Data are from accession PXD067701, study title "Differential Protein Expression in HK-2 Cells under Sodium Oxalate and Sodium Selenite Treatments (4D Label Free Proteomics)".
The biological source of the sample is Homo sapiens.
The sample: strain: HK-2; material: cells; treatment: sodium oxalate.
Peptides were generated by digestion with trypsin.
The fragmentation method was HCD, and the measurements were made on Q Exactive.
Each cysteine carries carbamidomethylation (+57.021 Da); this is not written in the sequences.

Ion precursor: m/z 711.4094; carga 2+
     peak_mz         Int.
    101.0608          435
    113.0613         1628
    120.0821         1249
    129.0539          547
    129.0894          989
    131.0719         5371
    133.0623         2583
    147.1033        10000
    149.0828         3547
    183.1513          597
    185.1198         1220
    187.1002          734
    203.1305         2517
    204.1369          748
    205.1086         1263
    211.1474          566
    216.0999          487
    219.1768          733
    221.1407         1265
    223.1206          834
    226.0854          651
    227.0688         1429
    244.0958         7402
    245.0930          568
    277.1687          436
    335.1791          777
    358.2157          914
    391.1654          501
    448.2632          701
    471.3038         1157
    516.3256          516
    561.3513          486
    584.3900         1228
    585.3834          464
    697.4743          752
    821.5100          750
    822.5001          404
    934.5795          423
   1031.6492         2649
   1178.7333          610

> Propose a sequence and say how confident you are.
1. DQFPLFLIIMGK - 99%

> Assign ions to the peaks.
  120.08 imm F
  204.14 y2
  216.10 a2
  226.09 b2-H2O
  227.07 b2-NH3
  244.10 b2
  335.18 y3
  358.22 FPL internal
  391.17 b3
  448.26 y4
  471.30 PLFL internal
  516.33 y9^2+
  561.35 y5
  584.39 PLFLI internal
  697.47 PLFLII internal
  821.51 y7
  934.58 y8
  1031.65 y9

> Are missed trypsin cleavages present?
None.

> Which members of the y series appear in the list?
y2, y3, y4, y5, y7, y8 and y9.

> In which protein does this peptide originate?
FAS-associated factor 1 (FAF1, Q9UNN5), residues 446 to 457.